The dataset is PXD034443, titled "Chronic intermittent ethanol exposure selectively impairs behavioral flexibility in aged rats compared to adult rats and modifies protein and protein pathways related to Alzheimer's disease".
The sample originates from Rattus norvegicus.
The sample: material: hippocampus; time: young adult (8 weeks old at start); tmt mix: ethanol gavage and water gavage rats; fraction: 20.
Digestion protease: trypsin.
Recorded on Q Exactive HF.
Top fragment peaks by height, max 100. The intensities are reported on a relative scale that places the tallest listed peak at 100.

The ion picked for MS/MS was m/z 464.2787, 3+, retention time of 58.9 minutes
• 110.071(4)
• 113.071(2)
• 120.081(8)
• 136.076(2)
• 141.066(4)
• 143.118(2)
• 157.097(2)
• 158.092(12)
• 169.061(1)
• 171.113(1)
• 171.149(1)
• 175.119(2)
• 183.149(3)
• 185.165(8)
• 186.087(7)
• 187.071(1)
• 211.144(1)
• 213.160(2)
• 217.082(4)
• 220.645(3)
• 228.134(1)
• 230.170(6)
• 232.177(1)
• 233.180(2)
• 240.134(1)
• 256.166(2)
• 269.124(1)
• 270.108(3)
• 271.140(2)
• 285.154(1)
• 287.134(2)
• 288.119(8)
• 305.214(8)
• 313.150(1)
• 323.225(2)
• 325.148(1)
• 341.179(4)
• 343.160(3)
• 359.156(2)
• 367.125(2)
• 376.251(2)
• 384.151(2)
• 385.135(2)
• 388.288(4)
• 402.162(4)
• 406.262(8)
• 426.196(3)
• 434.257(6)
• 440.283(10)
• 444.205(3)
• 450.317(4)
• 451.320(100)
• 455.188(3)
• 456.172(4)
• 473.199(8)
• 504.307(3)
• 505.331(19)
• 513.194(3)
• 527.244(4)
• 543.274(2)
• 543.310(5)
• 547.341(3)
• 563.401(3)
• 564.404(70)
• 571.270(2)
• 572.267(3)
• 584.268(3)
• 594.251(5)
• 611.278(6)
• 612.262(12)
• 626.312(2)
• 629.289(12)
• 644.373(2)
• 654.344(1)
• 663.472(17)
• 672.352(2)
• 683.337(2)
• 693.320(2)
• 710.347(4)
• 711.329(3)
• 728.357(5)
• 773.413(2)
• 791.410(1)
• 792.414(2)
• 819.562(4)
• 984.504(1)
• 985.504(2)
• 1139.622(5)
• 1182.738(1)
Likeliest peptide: NATDAVGVVLK[TMTpro] (99%)
Formula: C55[13C]7H108N14[15N]2O19; Theoretical neutral mass: 1389.8152 Da; Share of listed intensity explained: 66%; Bonds covered: 9 of 10; Source protein: Small ribosomal subunit protein mS29 (Dap3, A0A0G2K264); Residues: 233-243; Observed mass: 1389.814 Da; Order not shown by the fragments: N1-A2
Fragment annotation:
143.118	internal AV-28
157.097	internal VG
158.092	a2
169.061	b2-17
171.113	internal AV
185.165	internal VL-28
186.087	b2
187.071	internal DA
213.160	internal VL
217.082	internal TD
228.134	internal AVG
256.166	internal VGV
269.124	b3-18
270.108	b3-17
287.134	b3
288.119	internal ATD
305.214	tag ion
343.160	internal DAVG
359.156	internal ATDA
384.151	b4-18
385.135	b4-17
402.162	b4
451.320	y1
455.188	b5-18
456.172	b5-17
473.199	b5
564.404	y2
572.267	b6
611.278	b7-18
612.262	b7-17
629.289	b7
663.472	y3
710.347	b8-18
711.329	b8-17
728.357	b8
819.562	y5